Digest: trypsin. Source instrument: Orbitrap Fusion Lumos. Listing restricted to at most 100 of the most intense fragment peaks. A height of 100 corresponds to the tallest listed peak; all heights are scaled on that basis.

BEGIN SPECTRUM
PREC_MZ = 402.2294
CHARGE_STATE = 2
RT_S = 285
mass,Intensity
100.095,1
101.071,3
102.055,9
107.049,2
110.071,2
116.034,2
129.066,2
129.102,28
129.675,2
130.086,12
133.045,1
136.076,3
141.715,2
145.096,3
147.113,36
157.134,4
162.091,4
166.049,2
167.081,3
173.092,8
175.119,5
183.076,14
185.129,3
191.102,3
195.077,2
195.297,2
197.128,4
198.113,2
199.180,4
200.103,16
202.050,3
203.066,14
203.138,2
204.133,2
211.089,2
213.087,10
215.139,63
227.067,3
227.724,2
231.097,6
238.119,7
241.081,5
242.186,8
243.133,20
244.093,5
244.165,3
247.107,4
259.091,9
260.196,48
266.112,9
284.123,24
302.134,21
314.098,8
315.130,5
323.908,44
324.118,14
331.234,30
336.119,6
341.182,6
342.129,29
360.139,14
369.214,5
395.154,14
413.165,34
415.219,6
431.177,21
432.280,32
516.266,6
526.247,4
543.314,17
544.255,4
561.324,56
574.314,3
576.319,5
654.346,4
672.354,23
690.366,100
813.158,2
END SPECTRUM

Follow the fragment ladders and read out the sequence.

The precursor at m/z 402.2294 with charge 2+ has a neutral mass of 802.444 Da.

Take water plus a proton (19.018) as the start and read the y series from the C-terminus:
y1 147.113: +128.095 = K
y2 260.196: +113.083 = L/I
y3 331.234: +71.038 = A
y4 432.280: +101.046 = T
y5 561.324: +129.044 = E
y6 690.366: +129.042 = E
From the last y ion to the intact peptide (MH+): 113.09 = L/I

b ions: N-terminus first, starting mass one proton (1.007):
b2 243.133: +242.126 = a gap that could be E + L/I, or K + N
b(n) 544.255: +301.122 = a gap that could be D + W
From the last b ion to the whole peptide (MH+, less water): 241.19 = a gap that could be K + L/I

The peptide comes out as IEETALK, calculated mass 802.444 Da. These steps cannot tell L from I.

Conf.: 99%
Assignments:
ion	m/z
immonium E	102.06
y(1)-H2O	129.10
y(1)-NH3	130.09
TA-CO internal	145.10
y(1)	147.11
AL-CO internal	157.13
TA internal	173.09
AL internal	185.13
ET-H2O internal	213.09
a(2)	215.14
ET internal	231.10
EE-H2O internal	241.08
y(2)-H2O	242.19
b(2)	243.13
EE internal	259.09
y(2)	260.20
ETA-H2O internal	284.12
ETA internal	302.13
y(3)	331.23
EET-H2O internal	342.13
EET internal	360.14
ETAL internal	415.22
EETA internal	431.18
y(4)	432.28
a(5)	516.27
b(5)-H2O	526.25
y(5)-H2O	543.31
b(5)	544.26
y(5)	561.32
y(6)-H2O	672.35
y(6)	690.37